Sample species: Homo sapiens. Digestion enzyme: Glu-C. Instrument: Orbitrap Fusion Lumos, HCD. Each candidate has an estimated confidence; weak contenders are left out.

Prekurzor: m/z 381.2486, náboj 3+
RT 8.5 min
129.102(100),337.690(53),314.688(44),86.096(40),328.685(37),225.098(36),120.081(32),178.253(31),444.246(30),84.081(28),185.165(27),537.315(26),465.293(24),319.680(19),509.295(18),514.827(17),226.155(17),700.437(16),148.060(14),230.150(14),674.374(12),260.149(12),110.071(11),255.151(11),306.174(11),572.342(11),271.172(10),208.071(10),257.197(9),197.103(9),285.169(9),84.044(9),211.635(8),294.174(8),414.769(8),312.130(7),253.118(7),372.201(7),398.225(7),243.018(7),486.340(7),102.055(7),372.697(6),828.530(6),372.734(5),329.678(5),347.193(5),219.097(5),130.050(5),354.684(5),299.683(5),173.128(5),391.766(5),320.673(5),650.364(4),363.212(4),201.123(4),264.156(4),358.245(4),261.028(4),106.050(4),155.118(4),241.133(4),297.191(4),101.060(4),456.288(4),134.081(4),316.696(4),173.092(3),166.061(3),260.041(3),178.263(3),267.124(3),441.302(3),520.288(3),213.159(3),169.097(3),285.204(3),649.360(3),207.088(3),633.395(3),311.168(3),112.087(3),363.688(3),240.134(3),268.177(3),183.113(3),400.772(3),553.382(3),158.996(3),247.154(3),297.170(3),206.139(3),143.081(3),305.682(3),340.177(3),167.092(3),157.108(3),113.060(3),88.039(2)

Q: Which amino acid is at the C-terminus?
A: E, glutamate.

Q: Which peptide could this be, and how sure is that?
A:
1. LVTKKKPKAE (confidence 0.99)

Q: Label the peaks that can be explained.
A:
148.06: y1
219.10: y2
347.19: y3
444.25: y4
572.34: y5
700.44: y6
828.53: y7
414.77: y7++
465.29: y8++
514.83: y9++
213.16: b2
130.05: y1-H2O
456.29: y8-H2O++
185.17: a2
297.19: int(PKA)
358.25: int(TKK)
486.34: int(TKKK)
84.04: Imm-E-H2O
84.08: Imm-K-NH3
86.10: Imm-L/I
102.06: Imm-E

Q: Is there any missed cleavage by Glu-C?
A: The peptide contains none.

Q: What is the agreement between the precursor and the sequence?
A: By calculation the m/z is 381.2483, which means an error of +0.8 ppm.